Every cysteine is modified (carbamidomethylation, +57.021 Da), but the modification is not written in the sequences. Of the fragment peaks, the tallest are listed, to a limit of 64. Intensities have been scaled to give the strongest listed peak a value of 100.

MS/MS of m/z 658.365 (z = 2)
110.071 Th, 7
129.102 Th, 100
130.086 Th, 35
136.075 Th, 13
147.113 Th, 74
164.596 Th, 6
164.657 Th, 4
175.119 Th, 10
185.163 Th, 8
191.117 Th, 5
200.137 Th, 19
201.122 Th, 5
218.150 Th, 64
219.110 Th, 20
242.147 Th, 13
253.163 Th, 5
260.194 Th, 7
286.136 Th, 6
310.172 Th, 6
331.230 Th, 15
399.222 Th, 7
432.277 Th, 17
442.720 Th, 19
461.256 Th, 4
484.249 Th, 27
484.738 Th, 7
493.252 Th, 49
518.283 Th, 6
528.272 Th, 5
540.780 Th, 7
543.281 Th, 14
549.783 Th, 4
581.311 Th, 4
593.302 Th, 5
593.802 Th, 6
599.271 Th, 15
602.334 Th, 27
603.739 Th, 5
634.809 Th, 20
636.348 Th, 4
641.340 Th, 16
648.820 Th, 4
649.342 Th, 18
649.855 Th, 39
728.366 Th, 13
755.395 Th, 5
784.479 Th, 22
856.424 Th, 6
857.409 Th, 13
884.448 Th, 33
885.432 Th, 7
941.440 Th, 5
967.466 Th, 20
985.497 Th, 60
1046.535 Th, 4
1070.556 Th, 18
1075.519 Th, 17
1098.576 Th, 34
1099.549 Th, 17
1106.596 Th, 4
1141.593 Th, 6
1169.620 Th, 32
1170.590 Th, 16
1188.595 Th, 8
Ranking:
* LREEINETLAK: secure
Elemental formula: C56H98N16O20 | Calculated mass: 1314.7143 Da | Bond coverage: 7 of 10 | Source protein: Cytochrome P450 (PSYICH_LOCUS10947, A0A9P0GIN4) | Protein's organism: Psylliodes chrysocephalus | Observed mass: 1314.715 Da | Order not fixed by the main ion series: L1-R2, I5-N6
Matched peaks: y1 (147.11), y2 (218.15), y3 (331.23), y4 (432.28), y9 (1046.54), b4 (528.27), b6 (755.40), b7 (884.45), b7^2 (442.72), b8 (985.50), b8^2 (493.25), b9 (1098.58), b9^2 (549.78), b10 (1169.62), y1-H2O (129.10), y1-NH3 (130.09), y2-H2O (200.14), y2-NH3 (201.12), y10-NH3^2 (593.30), b2-NH3 (253.16), b8-H2O (967.47), b8-H2O^2 (484.25), b8-NH3^2 (484.74), b9-H2O^2 (540.78), parent-NH3^2 (649.86), y10-NH3^2 13C (593.80)

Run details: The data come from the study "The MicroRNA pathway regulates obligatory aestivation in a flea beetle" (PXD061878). The sample is from Psylliodes chrysocephalus. Sample details: material: whole body, adult females (pool of 4). Enzyme used for proteolysis: trypsin. Acquired on Q Exactive with HCD.